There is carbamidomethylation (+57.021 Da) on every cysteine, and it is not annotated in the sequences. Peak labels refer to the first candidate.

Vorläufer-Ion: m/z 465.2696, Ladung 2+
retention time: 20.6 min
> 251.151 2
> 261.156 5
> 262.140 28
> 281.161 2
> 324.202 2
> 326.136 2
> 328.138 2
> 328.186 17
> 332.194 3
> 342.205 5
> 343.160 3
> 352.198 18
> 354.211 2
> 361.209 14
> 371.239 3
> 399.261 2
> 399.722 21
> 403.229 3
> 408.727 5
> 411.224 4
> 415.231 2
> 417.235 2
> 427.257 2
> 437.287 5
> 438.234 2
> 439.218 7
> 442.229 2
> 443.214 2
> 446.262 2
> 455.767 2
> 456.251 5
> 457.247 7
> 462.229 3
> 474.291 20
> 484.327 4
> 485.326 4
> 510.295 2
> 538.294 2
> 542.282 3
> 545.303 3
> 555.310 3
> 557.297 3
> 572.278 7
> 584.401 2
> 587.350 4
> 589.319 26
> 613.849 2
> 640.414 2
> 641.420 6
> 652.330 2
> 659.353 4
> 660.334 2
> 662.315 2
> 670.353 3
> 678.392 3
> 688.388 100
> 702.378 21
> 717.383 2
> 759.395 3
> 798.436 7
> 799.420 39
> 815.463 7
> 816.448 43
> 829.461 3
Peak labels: 262.140 -> y2 | 328.186 -> int. VDL | 343.160 -> int. QVD | 361.209 -> y3 | 399.722 -> y7-H2O++ | 408.727 -> y7++ | 427.257 -> int. VDLV | 438.234 -> b4-H2O | 439.218 -> b4-NH3 | 443.214 -> int. DLVD | 456.251 -> b4 | 474.291 -> y4 | 589.319 -> y5 | 688.388 -> y6 | 798.436 -> y7-H2O | 799.420 -> y7-NH3 | 816.448 -> y7
Leading candidate: IQVDLVDK 0.99
Chemical formula: C41H72N10O14
Explained intensity: 66%
Bonds covered: 6 of 7
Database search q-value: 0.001
Species: Myxococcus xanthus
Order taken from the database: D7-K8

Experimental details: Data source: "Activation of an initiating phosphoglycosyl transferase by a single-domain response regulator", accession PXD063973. In terms of species, the sample is from Myxococcus xanthus DK 1622. Conditions of this sample: strain: DK1622 background; material: cells. Enzyme used for proteolysis: trypsin. Acquired on Orbitrap Exploris 480 with HCD.